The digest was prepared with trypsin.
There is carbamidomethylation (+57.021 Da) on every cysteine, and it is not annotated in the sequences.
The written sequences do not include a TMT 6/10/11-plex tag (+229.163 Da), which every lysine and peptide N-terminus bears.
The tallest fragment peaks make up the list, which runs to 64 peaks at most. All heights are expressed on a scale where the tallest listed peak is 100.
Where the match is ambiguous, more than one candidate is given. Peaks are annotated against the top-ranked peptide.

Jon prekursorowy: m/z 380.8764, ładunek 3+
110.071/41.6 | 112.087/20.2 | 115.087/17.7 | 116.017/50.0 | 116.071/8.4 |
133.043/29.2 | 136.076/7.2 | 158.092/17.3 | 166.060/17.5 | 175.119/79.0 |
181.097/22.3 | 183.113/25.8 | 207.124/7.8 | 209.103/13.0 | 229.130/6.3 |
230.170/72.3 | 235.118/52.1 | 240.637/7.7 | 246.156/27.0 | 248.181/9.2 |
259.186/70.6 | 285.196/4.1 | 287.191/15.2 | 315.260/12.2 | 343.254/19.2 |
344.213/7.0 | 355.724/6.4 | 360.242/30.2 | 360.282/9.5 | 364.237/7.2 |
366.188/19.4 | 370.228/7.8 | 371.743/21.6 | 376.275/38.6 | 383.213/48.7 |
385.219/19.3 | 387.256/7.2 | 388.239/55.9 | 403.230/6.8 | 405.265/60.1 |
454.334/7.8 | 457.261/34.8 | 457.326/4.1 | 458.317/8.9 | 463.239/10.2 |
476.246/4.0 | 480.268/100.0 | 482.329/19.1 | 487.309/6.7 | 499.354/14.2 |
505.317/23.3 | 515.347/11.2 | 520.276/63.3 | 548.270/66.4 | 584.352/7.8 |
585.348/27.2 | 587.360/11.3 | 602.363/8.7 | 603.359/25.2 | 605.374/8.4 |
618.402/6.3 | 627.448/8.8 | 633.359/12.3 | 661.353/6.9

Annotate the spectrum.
{"175.12": "y1", "246.16": "y2", "383.21": "y3", "480.27": "y4", "240.64": "y4^2", "287.19": "b1", "388.24": "b2", "548.27": "b3", "661.35": "b4", "158.09": "y1-17", "229.13": "y2-17", "366.19": "y3-17", "463.24": "y4-17", "370.23": "b2-18", "360.24": "a2", "520.28": "a3", "633.36": "a4", "207.12": "PH-28 internal", "209.10": "HA internal", "235.12": "PH internal", "110.07": "immonium H", "112.09": "immonium R-17", "133.04": "immonium C(cam)", "230.17": "tag ion"}

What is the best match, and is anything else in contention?
1) GTCLPHAR (confidence 99%)

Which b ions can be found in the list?
b1, b2, b3 and b4.

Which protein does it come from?
Ephrin type-A receptor 1 (EPHA1, P21709), residues 229 to 236.

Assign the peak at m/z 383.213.
The m/z 383.213 peak is y3, meaning the last 3 residues (HAR), charge 1+.

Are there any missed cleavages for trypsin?
The peptide contains none.